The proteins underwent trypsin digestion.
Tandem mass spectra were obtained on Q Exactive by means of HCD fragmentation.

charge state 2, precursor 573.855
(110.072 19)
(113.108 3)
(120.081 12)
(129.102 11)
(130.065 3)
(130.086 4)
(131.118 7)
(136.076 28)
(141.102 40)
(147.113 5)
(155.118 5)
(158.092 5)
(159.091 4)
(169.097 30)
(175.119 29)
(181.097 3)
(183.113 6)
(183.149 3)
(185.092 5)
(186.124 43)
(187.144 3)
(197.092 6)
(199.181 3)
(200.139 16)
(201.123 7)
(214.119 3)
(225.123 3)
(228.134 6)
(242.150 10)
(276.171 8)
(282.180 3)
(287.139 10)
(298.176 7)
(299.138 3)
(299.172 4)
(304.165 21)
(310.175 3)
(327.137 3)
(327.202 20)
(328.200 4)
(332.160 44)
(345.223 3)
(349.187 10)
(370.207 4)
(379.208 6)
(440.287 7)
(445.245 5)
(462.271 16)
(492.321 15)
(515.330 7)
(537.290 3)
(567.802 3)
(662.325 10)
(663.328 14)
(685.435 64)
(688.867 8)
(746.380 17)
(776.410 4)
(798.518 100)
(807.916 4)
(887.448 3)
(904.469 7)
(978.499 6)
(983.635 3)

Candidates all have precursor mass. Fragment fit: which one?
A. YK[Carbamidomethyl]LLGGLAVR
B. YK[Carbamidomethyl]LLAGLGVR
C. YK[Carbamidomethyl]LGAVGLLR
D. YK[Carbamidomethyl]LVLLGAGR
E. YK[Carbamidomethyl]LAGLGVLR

Which one? A, YK[Carbamidomethyl]LLGGLAVR. Matched b and y ions stand at 9 for A, 7 for B, 7 for C, 7 for D and 7 for E.

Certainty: good, 90%
Ion assignments: y(1) at 175.119; y(3) at 345.223; y(5) at 515.330; y(7) at 685.435; y(8) at 798.518; y(9) at 983.635; y(9)^2+ at 492.321; b(2) at 349.187; b(3) at 462.271; y(1)-NH3 at 158.092; y(3)-NH3 at 328.200; b(2)-NH3 at 332.160; b(3)-NH3 at 445.245; LGG internal at 228.134; GLA internal at 242.150; GGLA internal at 299.172; Imm-Y at 136.076